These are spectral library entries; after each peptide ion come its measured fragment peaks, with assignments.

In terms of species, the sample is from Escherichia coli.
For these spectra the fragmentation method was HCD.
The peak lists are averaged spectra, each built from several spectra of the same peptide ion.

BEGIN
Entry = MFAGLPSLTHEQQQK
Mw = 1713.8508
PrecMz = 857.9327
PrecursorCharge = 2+
       MZ intensity       Ion
  120.081         6     Imm-F
  129.103        12    y1-H2O
  147.113         6        y1
  242.150         9 AGL internal
  244.130        12
  251.122        27        a2
  276.135        12 FAG internal
  279.117        17        b2
  314.172         8
  319.185         7
  344.198         6
  347.180        11
  350.154         9        b3
  361.225        10
  373.189         8
  379.181         6        a4
  389.221         9 FAGL internal
  407.176        22        b4
  418.217         7
  444.262         6
  475.239         6
  492.266        21        a5
  520.261         6        b5
  531.290         6        y4
  598.309        31     y10^2
  660.332         9        y5
  665.328         6 PSLTHE internal
  718.882         6     y13^2
  793.388         7
  797.393        12        y6
  898.441        12        y7
  921.446         7
 1011.525         5        y8
 1049.505         8
 1098.557         8        y9
 1177.597         8   y10-H2O
 1178.592        11   y10-NH3
 1195.610       100       y10
 1365.716         7       y12
 1436.751         6       y13
END
Posterior probability: 0.99

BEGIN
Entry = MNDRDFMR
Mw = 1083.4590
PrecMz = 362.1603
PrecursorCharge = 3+
       MZ intensity       Ion
  104.053        65     Imm-M
  110.072        49
  112.087        14 Imm-R-NH3
  115.087         7
  116.071         8
  120.081       100     Imm-F
  129.103        22
  130.087         8
  143.082        38
  147.113        13
  158.093        22    y1-NH3
  174.055        10
  175.119        88        y1
  191.085        23
  191.118        46
  219.080         7
  249.099        11
  252.169         8
  276.182        10
  286.635        21
  303.214        10
  304.178        43
  306.160        35        y2
  420.195        22      y6^2
  435.203        33
  453.228        27        y3
  460.190        11
  468.704        33  y7-NH3^2
  477.217        98      y7^2
  482.210         9
  482.703         9
  486.321        35
  501.206        13 NDRD internal
  503.331        34
  504.288        63
  504.335        34
  514.315        34
  568.255        19        y4
  572.262        25
  648.275         8
END
Posterior probability: 0.99

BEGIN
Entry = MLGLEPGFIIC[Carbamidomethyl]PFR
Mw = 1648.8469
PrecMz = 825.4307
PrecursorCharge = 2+
       MZ intensity       Ion
  102.056         5     Imm-E
  104.053         9     Imm-M
  120.081        30     Imm-F
  129.102        14
  130.087         4
  136.076        13
  143.118        12
  147.113         9
  155.082         5 PG internal
  159.077        14
  159.092         6
  169.134         4
  172.116         6
  175.120        15        y1
  187.072        11
  197.129         5
  217.137        29        a2
  228.135         5
  243.135         6 LE internal
  244.167        11
  245.132        22        b2
  249.124         6
  277.119         9
  284.197         5 LGL internal
  300.156        11 GLE internal
  302.153        46        b3
  327.132        10
  387.242        16        a4
  402.215         5    y3-NH3
  415.236         8        b4
  419.241         8        y3
  431.197         5 EPGF internal
  579.271        11        y4
  692.355        12        y5
  805.440         9        y6
  952.515         7        y7
 1009.529         8        y8
 1106.584       100        y9
 1235.624        14       y10
 1405.729         9       y12
END
Posterior probability: 0.99

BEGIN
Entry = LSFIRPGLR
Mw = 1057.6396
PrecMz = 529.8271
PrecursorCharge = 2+
       MZ intensity       Ion
   74.061         6
   84.045         7
   84.081        14
   86.097       100   Imm-L/I
   88.040         4
  101.072         6
  102.055         6
  104.053         6
  110.072        16
  112.087         5 Imm-R-NH3
  120.081        28     Imm-F
  129.102        19
  130.087         5
  136.076        11
  143.118         6
  147.113         8
  158.092         4    y1-NH3
  173.129        12        a2
  175.119        37        y1
  185.165         5
  199.180         7
  201.124        12        b2
  215.139         6
  227.103         5
  330.182         6    b3-H2O
  374.214         6
  421.257         4  y7-NH3^2
  442.278        16        y4
  473.289         4      y8^2
  503.256        15
  520.823        18 parent-H2O^2
  581.352         8    y5-NH3
  602.325        15
  617.383         4        b5
  694.437         7    y6-NH3
  841.506         7    y7-NH3
  856.542         6        a8
  871.390         9
  884.538         6        b8
  928.538        11    y8-NH3
END
Posterior probability: 0.99